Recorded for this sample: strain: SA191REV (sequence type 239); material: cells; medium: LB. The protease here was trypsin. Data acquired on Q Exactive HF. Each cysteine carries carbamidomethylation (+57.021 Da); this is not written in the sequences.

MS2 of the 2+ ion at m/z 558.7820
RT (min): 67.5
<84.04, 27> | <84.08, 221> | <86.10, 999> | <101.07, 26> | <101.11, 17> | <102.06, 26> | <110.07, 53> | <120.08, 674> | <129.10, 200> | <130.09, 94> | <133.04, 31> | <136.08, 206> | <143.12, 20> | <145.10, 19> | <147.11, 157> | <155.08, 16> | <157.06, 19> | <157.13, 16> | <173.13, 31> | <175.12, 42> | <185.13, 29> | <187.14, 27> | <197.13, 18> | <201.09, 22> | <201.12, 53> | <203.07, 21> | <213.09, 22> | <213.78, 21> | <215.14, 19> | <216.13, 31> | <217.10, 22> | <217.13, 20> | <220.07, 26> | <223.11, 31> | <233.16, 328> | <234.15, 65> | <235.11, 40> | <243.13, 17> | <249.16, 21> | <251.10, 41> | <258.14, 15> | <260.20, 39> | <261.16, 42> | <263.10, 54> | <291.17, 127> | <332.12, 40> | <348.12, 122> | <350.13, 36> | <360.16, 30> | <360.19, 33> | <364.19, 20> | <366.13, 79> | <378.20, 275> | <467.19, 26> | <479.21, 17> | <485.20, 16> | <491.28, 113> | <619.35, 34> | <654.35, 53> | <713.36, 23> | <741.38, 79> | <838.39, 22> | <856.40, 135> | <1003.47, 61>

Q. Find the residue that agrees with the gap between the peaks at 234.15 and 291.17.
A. Delta = 57.02; match: glycine (G) (residue mass 57.02).

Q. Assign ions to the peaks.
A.
147.11 → y1
234.15 → y2
291.17 → y3
378.20 → y4
491.28 → y5
654.35 → y6
741.38 → y7
856.40 → y8
1003.47 → y9
261.16 → b2
129.10 → y1-H2O
130.09 → y1-NH3
216.13 → y2-H2O
360.19 → y4-H2O
838.39 → y8-H2O
233.16 → a2
173.13 → LS-CO internal
201.12 → LS internal
203.07 → DS internal
223.11 → SY-CO internal
235.11 → FD-CO internal
251.10 → SY internal
258.14 → LSG internal
263.10 → FD internal
332.12 → FDS-H2O internal
348.12 → DSY-H2O internal
350.13 → FDS internal
364.19 → SYL internal
366.13 → DSY internal
479.21 → DSYL internal
84.08 → immonium K-NH3
86.10 → immonium L/I
101.11 → immonium K
120.08 → immonium F
136.08 → immonium Y

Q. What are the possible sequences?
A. IFDSYLSGSK - 99%

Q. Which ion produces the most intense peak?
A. m/z 86.10 is identified as immonium L/I, representing the immonium ion of leucine or isoleucine.